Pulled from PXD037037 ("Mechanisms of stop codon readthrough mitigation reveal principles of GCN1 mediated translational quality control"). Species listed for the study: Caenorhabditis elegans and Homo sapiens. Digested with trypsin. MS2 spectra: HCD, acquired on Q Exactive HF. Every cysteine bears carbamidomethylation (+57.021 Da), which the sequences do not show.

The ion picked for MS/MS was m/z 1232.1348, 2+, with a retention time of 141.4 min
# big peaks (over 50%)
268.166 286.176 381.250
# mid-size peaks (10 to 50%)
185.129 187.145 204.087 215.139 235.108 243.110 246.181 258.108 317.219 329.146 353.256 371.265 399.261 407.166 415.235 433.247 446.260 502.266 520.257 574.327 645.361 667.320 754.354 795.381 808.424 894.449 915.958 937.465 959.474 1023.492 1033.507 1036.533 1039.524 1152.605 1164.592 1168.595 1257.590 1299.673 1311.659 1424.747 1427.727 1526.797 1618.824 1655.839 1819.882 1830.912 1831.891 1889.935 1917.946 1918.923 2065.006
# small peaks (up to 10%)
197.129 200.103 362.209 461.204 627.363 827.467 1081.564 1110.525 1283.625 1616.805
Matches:
1. AITIFSPDGHLFQVEYAQEAVK (confidence 99%)
Mods: none | Formula: C114H171N27O34 | Monoisotopic mass: 2462.2482 Da | Matched intensity: 75% | Bonds covered: 17 of 21 | Protein: Proteasome subunit alpha type-7 (pas-4, Q95005) | Protein positions: 7-28 | Species: Caenorhabditis elegans | Observed mass: 2462.255 Da
What each peak is: 246.181: y2 | 317.219: y3 | 446.260: y4 | 574.327: y5 | 645.361: y6 | 808.424: y7 | 937.465: y8 | 1036.533: y9 | 1164.592: y10 | 1311.659: y11 | 1424.747: y12 | 1618.824: y14 | 1830.912: y16 | 915.958: y16++ | 1917.946: y17 | 959.474: y17++ | 2065.006: y18 | 185.129: b2 | 286.176: b3 | 399.261: b4 | 1039.524: b10 | 1152.605: b11 | 1299.673: b12 | 1427.727: b13 | 1526.797: b14 | 1655.839: b15 | 1889.935: b17 | 268.166: b3-H2O | 381.250: b4-H2O | 371.265: a4 | 187.145: internal IT-CO | 197.129: internal IT-H2O | 200.103: internal AQ | 215.139: internal IT | 235.108: internal FS | 258.108: internal QE | 329.146: internal AQE | 362.209: internal TIF | 407.166: internal PDGH | 667.320: internal PDGHLF